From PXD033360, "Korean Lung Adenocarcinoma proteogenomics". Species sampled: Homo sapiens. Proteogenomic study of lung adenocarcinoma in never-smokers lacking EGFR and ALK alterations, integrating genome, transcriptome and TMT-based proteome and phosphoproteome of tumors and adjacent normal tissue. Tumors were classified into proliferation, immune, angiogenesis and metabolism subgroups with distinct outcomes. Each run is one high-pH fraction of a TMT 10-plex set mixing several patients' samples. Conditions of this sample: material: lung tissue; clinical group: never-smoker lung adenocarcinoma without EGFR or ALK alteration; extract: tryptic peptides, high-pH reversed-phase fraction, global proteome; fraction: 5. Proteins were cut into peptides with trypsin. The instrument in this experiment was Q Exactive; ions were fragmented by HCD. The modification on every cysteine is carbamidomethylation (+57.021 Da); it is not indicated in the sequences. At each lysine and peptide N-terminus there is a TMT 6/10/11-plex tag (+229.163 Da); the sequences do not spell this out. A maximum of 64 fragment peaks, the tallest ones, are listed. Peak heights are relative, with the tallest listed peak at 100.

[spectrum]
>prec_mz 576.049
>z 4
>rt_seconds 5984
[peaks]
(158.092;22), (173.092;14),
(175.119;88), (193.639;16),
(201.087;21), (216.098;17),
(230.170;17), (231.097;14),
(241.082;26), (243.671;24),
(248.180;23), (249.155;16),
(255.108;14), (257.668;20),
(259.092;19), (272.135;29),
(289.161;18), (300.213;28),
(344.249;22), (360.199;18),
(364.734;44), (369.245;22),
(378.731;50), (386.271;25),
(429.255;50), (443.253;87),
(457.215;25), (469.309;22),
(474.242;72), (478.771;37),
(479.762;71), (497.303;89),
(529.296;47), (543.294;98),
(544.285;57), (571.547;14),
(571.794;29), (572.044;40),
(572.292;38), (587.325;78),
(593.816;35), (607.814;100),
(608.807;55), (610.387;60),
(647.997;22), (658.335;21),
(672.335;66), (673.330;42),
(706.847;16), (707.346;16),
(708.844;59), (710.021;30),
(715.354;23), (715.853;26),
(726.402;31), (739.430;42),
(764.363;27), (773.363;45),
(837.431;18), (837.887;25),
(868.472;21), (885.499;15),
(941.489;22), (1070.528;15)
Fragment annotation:
* 175.119 = y1+ +R
* 289.161 = y2+ +N
* 360.199 = y3+ +A
* 474.242 = y4+ +N
* 587.325 = y5+ +I
* 479.762 = y8++ +SQR
* 544.285 = y9++ +E
* 608.807 = y10++ +E
* 673.330 = y11++ +E
* 708.844 = y12++ +A
* 773.363 = y13++ +E
* 837.887 = y14++ +E
* 386.271 = b1+ +R
* 193.639 = b1++
* 257.668 = b2++ +Q
* 378.731 = b4++ +LE
* 885.499 = b5+ +E
* 443.253 = b5++
* 478.771 = b6++ +A
* 543.294 = b7++ +E
* 607.814 = b8++ +E
* 672.335 = b9++ +E
* 715.853 = b10++ +S
* 572.292 = b12+++ +QR
* 647.997 = b14+++ +IN
* 158.092 = y1-NH3+
* 272.135 = y2-NH3+
* 457.215 = y4-NH3+
* 726.402 = y6-NH3+
* 941.489 = y8-NH3+
* 1070.528 = y9-NH3+
* 764.363 = y13-H2O++
* 497.303 = b2-NH3+
* 249.155 = b2-NH3++
* 610.387 = b3-NH3+
* 739.430 = b4-NH3+
* 868.472 = b5-NH3+
* 706.847 = b10-H2O++
* 571.547 = parent-H2O++++
* 571.794 = parent-NH3++++
* 173.092 = internal EA-CO
* 201.087 = internal EA
* 216.098 = internal SQ
* 231.097 = internal EE-CO
* 241.082 = internal EE-H2O
* 259.092 = internal EE
* 230.170 = tag ion
* 572.044 = parent-NH3++++ 13C
* 707.346 = b10-H2O++ 13C
Suggested sequence: RQLEEAEEESQRINANR
How sure: confident, 99%
PTMs: only the fixed ones
Cleavages seen: 15 of 16
Precursor neutral mass: 2300.167 Da